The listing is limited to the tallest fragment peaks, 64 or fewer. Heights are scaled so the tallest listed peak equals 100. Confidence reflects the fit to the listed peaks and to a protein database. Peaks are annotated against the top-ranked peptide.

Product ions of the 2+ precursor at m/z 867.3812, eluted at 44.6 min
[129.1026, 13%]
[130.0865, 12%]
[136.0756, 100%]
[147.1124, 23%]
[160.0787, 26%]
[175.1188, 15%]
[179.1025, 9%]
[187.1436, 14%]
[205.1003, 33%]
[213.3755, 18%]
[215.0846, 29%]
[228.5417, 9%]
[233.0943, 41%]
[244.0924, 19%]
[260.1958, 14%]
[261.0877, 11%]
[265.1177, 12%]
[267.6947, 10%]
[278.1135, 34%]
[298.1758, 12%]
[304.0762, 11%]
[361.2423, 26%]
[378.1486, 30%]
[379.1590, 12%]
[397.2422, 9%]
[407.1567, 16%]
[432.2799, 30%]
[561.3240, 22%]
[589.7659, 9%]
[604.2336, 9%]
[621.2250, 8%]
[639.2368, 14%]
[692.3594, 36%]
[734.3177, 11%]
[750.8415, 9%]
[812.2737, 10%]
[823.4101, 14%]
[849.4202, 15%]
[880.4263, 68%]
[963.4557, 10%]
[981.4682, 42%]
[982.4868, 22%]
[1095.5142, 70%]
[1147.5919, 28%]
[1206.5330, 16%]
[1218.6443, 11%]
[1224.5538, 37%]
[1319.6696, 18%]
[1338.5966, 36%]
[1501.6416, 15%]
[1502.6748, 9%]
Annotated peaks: y1 147.1124, y2 260.1958, y3 361.2423, y4 432.2799, y5 561.3240, y6 692.3594, y7 823.4101, y8 880.4263, y9 981.4682, y10 1095.5142, y11 1224.5538, y12 1338.5966, y13 1501.6416, b2 233.0943, b5 639.2368, y1-18 129.1026, y1-17 130.0865, y9-18 963.4557, y11-18 1206.5330, b2-18 215.0846, b3-18 378.1486, b5-18 621.2250, a2 205.1003, internal NE 244.0924, internal ME 261.0877, internal TY 265.1177, internal YN 278.1135, internal TYN 379.1590, internal YNE 407.1567, imm. Y 136.0756
Peptide matches: {"MTYNENTGMMEATIK": 0.99}
Formula: C71H116N18O26S3
Calculated monoisotopic mass: 1732.7470 Da
Error: +0.5 ppm
Explained intensity: 75%
Backbone bonds with an ion: 13 of 14
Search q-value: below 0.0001

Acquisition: Sample: Maribacter sp. MAR_2009_72. The sample: strain: MAR_2009_72 (DSM 29384); material: cells; medium: HaHa_100V with 0.3 g/L casamino acids; treatment: galactose; dose: 2 g/L; time: harvest at OD600 0.25. Peptides were produced with trypsin as the protease. Instrument and fragmentation method: Q Exactive HF, HCD.